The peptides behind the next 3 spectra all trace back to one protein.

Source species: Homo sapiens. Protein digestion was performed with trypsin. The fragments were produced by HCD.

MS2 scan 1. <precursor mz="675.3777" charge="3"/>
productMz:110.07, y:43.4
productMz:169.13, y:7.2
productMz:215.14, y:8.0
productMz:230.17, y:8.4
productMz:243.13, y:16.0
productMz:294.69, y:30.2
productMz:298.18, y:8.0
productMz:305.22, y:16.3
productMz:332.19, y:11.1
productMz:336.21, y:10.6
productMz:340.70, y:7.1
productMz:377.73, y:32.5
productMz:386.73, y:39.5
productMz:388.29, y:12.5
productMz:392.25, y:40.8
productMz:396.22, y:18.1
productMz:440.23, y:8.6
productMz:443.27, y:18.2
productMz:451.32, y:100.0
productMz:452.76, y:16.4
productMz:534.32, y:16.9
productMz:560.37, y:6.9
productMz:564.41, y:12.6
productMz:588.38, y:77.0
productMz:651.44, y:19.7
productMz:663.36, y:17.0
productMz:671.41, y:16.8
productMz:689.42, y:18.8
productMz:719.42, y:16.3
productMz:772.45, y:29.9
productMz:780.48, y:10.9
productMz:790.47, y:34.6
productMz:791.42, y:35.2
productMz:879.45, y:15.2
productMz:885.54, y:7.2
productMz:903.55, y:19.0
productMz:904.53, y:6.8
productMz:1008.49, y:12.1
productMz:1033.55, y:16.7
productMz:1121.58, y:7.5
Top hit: (+304.21)-SPVTTLLEC(+57.02)MHK(+304.21), almost certain
Assigned peaks:
| m/z | ion |
|---|---|
| 110.07 | Imm-H |
| 215.14 | int(TL) |
| 243.13 | int(LE) |
| 294.69 | y2++ |
| 298.18 | int(PVT) |
| 305.22 | cleaved tag |
| 392.25 | b1 |
| 440.23 | y4++ |
| 451.32 | y1 |
| 560.37 | a3 |
| 671.41 | b4-H2O |
| 689.42 | b4 |
| 719.42 | y3 |
| 772.45 | b5-H2O |
| 790.47 | b5 |
| 879.45 | y4 |
| 885.54 | b6-H2O |
| 903.55 | b6 |
| 1008.49 | y5 |
| 1121.58 | y6 |
Looks chimeric with: (+304.21)-TQEQLEVLESLK(+304.21) (3+), giving b2 534.32, y2 564.41, y3 651.44, b3 663.36, y4 780.48, b6 1033.55

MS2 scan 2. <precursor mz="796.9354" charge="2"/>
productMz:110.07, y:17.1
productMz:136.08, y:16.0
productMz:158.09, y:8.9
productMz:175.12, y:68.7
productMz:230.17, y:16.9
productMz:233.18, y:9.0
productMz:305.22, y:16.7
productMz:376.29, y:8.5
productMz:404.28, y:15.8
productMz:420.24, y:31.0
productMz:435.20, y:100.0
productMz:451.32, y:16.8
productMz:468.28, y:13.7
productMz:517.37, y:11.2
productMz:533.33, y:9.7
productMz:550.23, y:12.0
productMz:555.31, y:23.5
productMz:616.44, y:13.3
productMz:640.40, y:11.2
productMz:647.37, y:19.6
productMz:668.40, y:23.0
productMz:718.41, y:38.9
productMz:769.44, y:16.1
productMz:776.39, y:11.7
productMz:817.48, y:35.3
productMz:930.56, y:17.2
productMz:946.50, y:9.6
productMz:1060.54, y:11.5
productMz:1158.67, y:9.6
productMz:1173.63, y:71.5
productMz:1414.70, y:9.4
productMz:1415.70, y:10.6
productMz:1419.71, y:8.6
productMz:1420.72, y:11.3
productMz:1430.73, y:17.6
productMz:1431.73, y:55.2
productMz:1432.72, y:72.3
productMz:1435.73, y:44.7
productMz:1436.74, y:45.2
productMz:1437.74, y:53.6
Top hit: (+304.21)-DINAVLIDMER, almost certain
Assigned peaks:
| m/z | ion |
|---|---|
| 158.09 | y1-NH3 |
| 175.12 | y1 |
| 305.22 | cleaved tag |
| 420.24 | b1 |
| 435.20 | y3 |
| 533.33 | b2 |
| 550.23 | y4 |
| 647.37 | b3 |
| 718.41 | b4 |
| 776.39 | y6 |
| 817.48 | b5 |
| 930.56 | b6 |
| 946.50 | y8 |
| 1060.54 | y9 |
| 1158.67 | b8 |
| 1173.63 | y10 |

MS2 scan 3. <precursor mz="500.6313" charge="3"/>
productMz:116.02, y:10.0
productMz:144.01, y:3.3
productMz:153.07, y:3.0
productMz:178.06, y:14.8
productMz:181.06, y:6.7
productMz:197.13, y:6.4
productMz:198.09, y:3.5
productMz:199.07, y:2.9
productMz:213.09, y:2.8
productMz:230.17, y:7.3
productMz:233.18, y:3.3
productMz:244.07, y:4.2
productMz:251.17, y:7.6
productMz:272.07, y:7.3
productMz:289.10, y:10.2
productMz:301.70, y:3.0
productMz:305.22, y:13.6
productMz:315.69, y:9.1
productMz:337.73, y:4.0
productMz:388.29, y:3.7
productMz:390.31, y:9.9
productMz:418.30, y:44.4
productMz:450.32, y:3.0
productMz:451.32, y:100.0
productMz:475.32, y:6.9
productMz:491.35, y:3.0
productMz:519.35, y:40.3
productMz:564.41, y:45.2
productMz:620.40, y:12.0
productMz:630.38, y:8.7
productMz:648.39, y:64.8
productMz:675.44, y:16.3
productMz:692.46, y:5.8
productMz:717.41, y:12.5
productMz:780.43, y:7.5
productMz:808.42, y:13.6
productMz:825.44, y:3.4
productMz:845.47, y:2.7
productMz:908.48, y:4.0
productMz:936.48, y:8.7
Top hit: (+304.21)-LTEC(+57.02)QLK(+304.21), almost certain
Assigned peaks:
| m/z | ion |
|---|---|
| 289.10 | int(C(+57.02)Q) |
| 305.22 | cleaved tag |
| 390.31 | a1 |
| 418.30 | b1 |
| 451.32 | y1 |
| 491.35 | a2 |
| 519.35 | b2 |
| 564.41 | y2 |
| 620.40 | a3 |
| 630.38 | b3-H2O |
| 648.39 | b3 |
| 675.44 | y3-NH3 |
| 692.46 | y3 |
| 780.43 | a4 |
| 808.42 | b4 |
| 908.48 | a5 |
| 936.48 | b5 |

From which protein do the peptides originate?
Double-stranded RNA-specific adenosine deaminase (ADAR, P55265).

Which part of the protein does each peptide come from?
DINAVLIDMER (329-339), LTECQLK (496-502), SPVTTLLECMHK (614-625).

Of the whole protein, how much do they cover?
That is 30 of 1226 residues, so 2%.